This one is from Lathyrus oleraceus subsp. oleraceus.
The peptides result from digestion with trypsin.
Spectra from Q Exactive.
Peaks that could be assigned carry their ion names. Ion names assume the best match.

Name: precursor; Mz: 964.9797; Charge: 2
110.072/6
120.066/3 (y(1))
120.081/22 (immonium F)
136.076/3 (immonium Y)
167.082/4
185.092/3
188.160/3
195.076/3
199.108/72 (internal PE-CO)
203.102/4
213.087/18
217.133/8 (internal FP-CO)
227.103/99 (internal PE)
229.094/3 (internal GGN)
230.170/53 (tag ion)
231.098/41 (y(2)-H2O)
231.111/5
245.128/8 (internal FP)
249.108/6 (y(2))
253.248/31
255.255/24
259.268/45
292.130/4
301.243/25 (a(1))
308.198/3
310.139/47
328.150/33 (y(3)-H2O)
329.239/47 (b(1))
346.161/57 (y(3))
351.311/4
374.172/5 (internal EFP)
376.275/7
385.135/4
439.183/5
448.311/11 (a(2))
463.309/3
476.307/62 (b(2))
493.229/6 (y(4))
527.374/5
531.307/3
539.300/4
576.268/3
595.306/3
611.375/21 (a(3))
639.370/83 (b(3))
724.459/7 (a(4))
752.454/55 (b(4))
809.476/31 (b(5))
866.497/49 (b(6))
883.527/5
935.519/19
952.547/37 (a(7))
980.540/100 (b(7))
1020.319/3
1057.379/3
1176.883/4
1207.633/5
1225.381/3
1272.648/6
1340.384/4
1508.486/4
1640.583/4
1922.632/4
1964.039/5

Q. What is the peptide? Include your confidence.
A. (tmt)-VFYLGGNPETEFPET, almost certain

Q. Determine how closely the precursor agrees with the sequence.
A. +2.2 ppm, based on a calculated m/z of 964.9776.

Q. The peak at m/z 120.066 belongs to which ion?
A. Ion y(1) is the peak at m/z 120.066: the last residue (T), charge 1+.

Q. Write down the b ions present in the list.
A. b1, b2, b3, b4, b5, b6 and b7.